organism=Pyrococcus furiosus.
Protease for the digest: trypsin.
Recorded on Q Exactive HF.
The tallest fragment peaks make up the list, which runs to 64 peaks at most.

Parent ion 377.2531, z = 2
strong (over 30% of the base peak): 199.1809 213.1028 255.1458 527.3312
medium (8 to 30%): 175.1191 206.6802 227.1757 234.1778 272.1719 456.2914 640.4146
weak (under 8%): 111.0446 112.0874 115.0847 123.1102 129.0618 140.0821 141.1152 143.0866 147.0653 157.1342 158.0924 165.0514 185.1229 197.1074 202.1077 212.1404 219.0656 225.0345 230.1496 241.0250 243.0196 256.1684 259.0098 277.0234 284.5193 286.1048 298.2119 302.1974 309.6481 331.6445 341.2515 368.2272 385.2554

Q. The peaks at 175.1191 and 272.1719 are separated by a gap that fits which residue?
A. The gap is 97.0528, which matches proline (P), residue mass 97.0528.

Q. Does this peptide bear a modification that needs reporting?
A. None to report.

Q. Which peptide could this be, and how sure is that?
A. LLAAIPR
Confidence in the match: almost certain, 99%

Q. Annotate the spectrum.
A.
y(1) 175.1191
y(2) 272.1719
y(3) 385.2554
y(4) 456.2914
y(5) 527.3312
y(6) 640.4146
b(2) 227.1757
b(3) 298.2119
y(1)-NH3 158.0924
y(2)-NH3 255.1458
y(3)-NH3 368.2272
a(2) 199.1809
immonium R-NH3 112.0874

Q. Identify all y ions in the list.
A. y1, y2, y3, y4, y5 and y6.